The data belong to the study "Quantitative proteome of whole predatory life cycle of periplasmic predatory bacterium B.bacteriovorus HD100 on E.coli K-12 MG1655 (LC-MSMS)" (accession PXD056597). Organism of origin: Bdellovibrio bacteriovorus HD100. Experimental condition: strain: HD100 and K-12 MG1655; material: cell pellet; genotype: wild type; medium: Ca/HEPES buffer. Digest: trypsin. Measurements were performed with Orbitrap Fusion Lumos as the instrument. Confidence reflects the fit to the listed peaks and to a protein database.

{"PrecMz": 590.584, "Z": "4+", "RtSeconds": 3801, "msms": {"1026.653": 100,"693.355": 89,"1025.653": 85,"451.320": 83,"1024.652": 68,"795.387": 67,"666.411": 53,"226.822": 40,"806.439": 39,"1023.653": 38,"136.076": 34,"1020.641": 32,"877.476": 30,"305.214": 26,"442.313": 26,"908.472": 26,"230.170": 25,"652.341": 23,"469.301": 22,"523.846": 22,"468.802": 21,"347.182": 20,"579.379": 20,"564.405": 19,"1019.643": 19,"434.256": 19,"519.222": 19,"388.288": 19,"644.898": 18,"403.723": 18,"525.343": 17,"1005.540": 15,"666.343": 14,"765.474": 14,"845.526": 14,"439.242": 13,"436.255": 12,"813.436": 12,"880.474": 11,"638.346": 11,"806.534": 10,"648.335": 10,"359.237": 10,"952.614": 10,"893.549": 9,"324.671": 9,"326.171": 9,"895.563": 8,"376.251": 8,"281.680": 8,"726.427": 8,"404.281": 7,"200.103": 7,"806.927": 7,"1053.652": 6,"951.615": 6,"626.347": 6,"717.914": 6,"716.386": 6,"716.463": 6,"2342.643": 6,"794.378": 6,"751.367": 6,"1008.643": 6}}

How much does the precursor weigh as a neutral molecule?
Subtract 1.00728 from the m/z and multiply the result by 4: 2358.307 Da.

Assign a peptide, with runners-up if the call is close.
(tmtpro)-EMTEIYNQYK(tmtpro)K(tmtpro) - 99%

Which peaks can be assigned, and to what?
136.076 -> imm Y | 305.214 -> tag ion | 434.256 -> b1+ | 442.313 -> y2++ | 451.320 -> y1+ | 523.846 -> y3++ | 638.346 -> a3+ | 644.898 -> y5++ | 648.335 -> b3-H2O+ | 666.343 -> b3+ | 717.914 -> y6-NH3++ | 726.427 -> y6++ | 795.387 -> b4+ | 880.474 -> a5+ | 908.472 -> b5+
Further peaks fit a co-eluting peptide: (tmtpro)-MQELAQVSQK(tmtpro), 3+, precursor 590.67. Ions: 579.379 -> y2+ | 666.411 -> y3+ | 693.355 -> b3+ | 765.474 -> y4+ | 806.439 -> b4+ | 877.476 -> b5+ | 1005.540 -> b6+